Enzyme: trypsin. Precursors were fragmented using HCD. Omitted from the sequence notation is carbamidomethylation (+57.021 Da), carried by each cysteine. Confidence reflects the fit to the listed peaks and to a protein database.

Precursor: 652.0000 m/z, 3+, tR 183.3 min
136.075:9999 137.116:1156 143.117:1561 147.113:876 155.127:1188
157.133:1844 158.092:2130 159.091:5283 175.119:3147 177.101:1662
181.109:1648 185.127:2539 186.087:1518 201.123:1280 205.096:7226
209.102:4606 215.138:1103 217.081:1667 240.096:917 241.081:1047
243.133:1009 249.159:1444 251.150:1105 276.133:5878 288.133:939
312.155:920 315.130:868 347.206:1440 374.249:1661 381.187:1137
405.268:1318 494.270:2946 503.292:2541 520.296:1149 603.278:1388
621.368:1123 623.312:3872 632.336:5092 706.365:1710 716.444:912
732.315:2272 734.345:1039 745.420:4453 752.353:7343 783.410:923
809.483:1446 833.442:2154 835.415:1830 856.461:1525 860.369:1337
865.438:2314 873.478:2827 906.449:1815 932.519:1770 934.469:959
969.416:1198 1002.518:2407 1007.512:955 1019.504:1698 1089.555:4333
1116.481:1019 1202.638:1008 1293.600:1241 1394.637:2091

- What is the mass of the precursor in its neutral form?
  1952.978 Da; that is (m/z − 1.00728) times 3.

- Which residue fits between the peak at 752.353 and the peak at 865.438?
  Gap 113.085: leucine or isoleucine (L/I), residue mass 113.084.

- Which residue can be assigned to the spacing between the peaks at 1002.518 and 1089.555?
  Gap: 87.037 | Match: serine (S) | Residue mass: 87.032

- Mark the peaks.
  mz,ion
175.119,y1
374.249,y3
503.292,y4
632.336,y5
745.420,y6
873.478,y7
1002.518,y8
1089.555,y9
1202.638,y10
209.102,b2
381.187,b4
494.270,b5
623.312,b6
312.155,b6(2+)
752.353,b7
865.438,b8
158.092,y1-17
856.461,y7-17
734.345,b7-18
934.469,b9-18
181.109,a2
157.133,internal AL-28
185.127,internal AL
201.123,internal LS
215.138,internal LE-28
217.081,internal SE
243.133,internal LE

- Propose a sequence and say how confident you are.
  HATALEELSEQLEQ(+0.98)AKR [secure, 99%]